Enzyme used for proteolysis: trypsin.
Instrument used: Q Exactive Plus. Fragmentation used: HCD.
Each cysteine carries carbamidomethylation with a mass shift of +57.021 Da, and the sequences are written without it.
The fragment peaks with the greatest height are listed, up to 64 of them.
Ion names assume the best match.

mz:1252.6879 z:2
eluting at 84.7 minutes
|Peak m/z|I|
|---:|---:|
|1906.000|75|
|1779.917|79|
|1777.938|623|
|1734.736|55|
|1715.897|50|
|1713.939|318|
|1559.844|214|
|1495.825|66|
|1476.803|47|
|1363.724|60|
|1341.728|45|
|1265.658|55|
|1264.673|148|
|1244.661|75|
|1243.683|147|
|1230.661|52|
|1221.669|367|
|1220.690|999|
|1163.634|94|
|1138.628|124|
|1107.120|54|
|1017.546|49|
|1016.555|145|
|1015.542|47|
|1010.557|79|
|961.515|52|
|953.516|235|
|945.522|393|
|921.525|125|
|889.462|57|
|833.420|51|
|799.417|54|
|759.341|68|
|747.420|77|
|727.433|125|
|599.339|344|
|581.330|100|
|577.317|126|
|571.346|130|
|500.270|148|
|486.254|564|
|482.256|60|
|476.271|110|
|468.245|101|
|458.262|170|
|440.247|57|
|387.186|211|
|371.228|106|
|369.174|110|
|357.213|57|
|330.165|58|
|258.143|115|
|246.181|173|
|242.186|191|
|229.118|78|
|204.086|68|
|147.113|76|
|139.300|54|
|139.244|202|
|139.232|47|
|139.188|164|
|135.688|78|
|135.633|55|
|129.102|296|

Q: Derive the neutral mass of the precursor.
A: By the relation M = (m/z − 1.00728) × 2, M is 2503.361 Da.

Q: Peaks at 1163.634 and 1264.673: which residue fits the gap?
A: The match is threonine (T): gap 101.039, residue mass 101.048.

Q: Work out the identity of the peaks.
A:
147.113,y1 +K
246.181,y2 +V
476.271,y4 +TE
577.317,y5 +T
747.420,y7 +GL
945.522,y9 +PT
1016.555,y10 +A
1163.634,y11 +F
1264.673,y12 +T
1363.724,y13 +V
1777.938,y17
889.462,y17^2+
953.516,y18^2+ +K
1138.628,y22^2+
229.118,b2 +VE
330.165,b3 +T
387.186,b4 +G
486.254,b5 +V
599.339,b6 +I
727.433,b7 +K
1341.728,b13
1559.844,b15 +FA
129.102,y1-18
357.213,y3-18
458.262,y4-18
1713.939,y17-64
921.525,y18-64^2+
369.174,b4-18
468.245,b5-18
581.330,b6-18
571.346,a6
1220.690,p-64^2+
1243.683,p-18^2+
242.186,int(IK)
258.143,int(TGV)
371.228,int(TGVI)

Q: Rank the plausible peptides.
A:
#1 VETGVIKPGM[Oxidation]LVTFAPTGLTTEVK | very high

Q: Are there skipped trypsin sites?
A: None present.

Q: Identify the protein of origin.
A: Elongation factor 1-alpha (AXG93_4620s1140, A0A176VWX1), residues 255 to 278.